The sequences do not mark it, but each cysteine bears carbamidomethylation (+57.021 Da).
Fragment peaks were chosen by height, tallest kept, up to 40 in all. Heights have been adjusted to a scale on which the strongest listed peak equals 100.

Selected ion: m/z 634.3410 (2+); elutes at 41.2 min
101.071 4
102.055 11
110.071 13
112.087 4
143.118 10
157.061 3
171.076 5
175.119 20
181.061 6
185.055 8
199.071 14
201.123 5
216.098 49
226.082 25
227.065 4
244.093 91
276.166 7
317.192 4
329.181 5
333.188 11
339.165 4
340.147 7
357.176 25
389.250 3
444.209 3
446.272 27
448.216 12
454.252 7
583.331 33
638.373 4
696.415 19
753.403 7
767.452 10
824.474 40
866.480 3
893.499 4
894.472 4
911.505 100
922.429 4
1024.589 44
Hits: {"NELSGALHGLTR": "99%"}
Formula: C53H90N18O18
Precursor mass error: -0.5 ppm
Matched intensity: 85%
Bond coverage: 10 of 11
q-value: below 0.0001
Measured neutral mass: 1266.667 Da
Order not fixed by the main ion series: N1-E2
Assigned peaks: 102.055 Imm-E, 110.071 Imm-H, 112.087 Imm-R-NH3, 175.119 y1, 201.123 internal-LS, 216.098 a2, 226.082 b2-H2O, 227.065 b2-NH3, 244.093 b2, 276.166 y2, 329.181 a3, 339.165 b3-H2O, 340.147 b3-NH3, 357.176 b3, 389.250 y3, 444.209 b4, 446.272 y4, 583.331 y5, 696.415 y6, 767.452 y7, 824.474 y8, 893.499 y9-H2O, 894.472 y9-NH3, 911.505 y9, 1024.589 y10
Likely interfering peptide: AVQSNHEGVLIDAIHAAR, 3+, precursor 634.34. Ions: 317.192 y3, 454.252 y4, 638.373 y6, 753.403 y7, 866.480 y8

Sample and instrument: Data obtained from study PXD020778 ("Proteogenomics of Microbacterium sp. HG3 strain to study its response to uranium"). The specimen is from Microbacterium sp. Digestion: trypsin. Measurements were performed with Q Exactive HF as the instrument.